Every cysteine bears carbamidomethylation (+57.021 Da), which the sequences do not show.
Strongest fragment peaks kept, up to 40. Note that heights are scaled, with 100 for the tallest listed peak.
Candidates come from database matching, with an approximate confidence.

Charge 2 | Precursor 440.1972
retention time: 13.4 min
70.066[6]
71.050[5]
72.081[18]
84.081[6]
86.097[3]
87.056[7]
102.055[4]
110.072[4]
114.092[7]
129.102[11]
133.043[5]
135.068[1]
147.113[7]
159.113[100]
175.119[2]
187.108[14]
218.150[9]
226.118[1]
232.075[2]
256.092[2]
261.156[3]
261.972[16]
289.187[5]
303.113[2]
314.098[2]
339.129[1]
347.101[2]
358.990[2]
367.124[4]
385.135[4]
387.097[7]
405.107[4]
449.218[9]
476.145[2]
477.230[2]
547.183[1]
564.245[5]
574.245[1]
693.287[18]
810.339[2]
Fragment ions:
mz,ion
147.11,y1 +K
564.25,y4 +ECQ
693.29,y5 +E
187.11,b2 +SV
129.10,y1-H2O
159.11,a2
547.18,int. EECQ
72.08,imm. V
84.08,imm. K-NH3
102.06,imm. E
133.04,imm. C(cam)
Match: SVEECQK
Reliability: moderate
Precursor neutral mass: 878.380 Da

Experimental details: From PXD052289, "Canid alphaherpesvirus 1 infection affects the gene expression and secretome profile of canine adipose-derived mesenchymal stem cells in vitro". Derived from Canis lupus familiaris. Recorded for this sample: material: secretome (conditioned medium) of adipose-derived mesenchymal stem cells; medium: DMEM low glucose. Peptides were produced with trypsin as the protease. The mass spectrometer used for acquisition was Q Exactive Plus.